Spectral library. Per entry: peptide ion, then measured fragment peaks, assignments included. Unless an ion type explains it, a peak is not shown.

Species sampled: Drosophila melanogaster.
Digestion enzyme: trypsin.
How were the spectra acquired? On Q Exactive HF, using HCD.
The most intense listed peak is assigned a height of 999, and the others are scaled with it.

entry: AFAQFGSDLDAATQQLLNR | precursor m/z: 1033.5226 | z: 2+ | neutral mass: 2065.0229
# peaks
1501.746; 999 y14+ | 1648.816; 796 y15+ | 1014.578; 779 y9+ | 1129.604; 690 y10+ | 219.113; 587 b2+ | 872.497; 559 y7+ | 191.118; 446 a2+ | 1242.672; 437 y11+ | 943.526; 408 y8+ | 200.103; 385 int(AQ)
1357.712; 334 y12+ | 289.161; 183 y2+ | 290.150; 182 b3+ | 1444.733; 179 y13+ | 175.119; 170 y1+ | 418.206; 155 b4+ | 771.454; 120 y6+ | 402.238; 114 y3+ | 1483.760; 110 y14-H2O+ | 515.331; 96 y4+
END
How sure: 99%

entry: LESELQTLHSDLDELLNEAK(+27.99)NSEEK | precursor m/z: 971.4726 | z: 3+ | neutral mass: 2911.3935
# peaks
1076.486; 999 y9+ | 833.399; 507 y7+ | 243.134; 370 b2+ | 606.272; 370 y5+ | 215.139; 368 a2+ | 1189.573; 368 y10+ | 762.351; 361 y6+ | 962.442; 233 y8+ | 1610.746; 233 b14+ | 1481.695; 206 b13+
1723.849; 187 b15+ | 1059.463; 172 y9-NH3+ | 492.227; 162 y4+ | 1253.599; 150 b11+ | 741.355; 89 b13++ | 797.383; 83 b14-NH3++ | 228.135; 80 int(LN) | 805.883; 80 b14++ | 1040.498; 76 b18++ | 1254.586; 75 b22++
276.156; 74 y2+ | 1302.659; 73 y11+ | 627.307; 72 b11++ | 217.082; 71 int(ES) | 312.155; 71 b3-H2O+ | 572.288; 67 b5+ | 330.167; 67 b3+ | 1051.534; 64 b9+ | 796.875; 64 b14-H2O++ | 1431.676; 62 y12+
944.431; 62 y8-H2O+
END
How sure: 90%

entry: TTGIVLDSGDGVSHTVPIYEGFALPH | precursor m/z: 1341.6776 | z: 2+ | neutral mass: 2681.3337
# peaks
253.130; 999 y2+ | 235.119; 658 y2-H2O+ | 1539.774; 276 b16+ | 1143.586; 253 y10+ | 2430.204; 222 b24+ | 1521.759; 121 b16-H2O+ | 1440.697; 107 b15+ | 373.207; 100 b4+ | 345.214; 85 a4+ | 1567.802; 69 y14+
366.215; 69 y3+ | 641.345; 67 y6+ | 1723.885; 66 y16+ | 242.114; 65 b3-H2O+ | 472.278; 60 b5+ | 1339.667; 59 b14+ | 1749.900; 57 b18+ | 454.265; 54 b5-H2O+ | 260.124; 53 b3+ | 933.451; 46 y8+
503.250; 41 int(PIYE) | 1115.555; 40 b12+ | 1333.174; 39 p-NH3++ | 2211.063; 39 y21+ | 437.250; 38 y4+ | 2412.227; 38 b24-H2O+ | 1982.941; 36 y19+ | 1422.680; 36 b15-H2O+ | 2041.977; 36 b20+ | 707.341; 36 int(PIYEGF)
1321.634; 35 b14-H2O+ | 2097.979; 34 y20+ | 444.282; 34 a5+ | 1480.759; 34 y13+ | 211.145; 33 int(PI) | 700.385; 33 b7+ | 1242.648; 32 y11+ | 1895.910; 31 y18+ | 355.196; 30 b4-H2O+ | 1912.964; 29 b19+
1511.776; 29 a16+ | 770.384; 28 y7+
END
How sure: 99%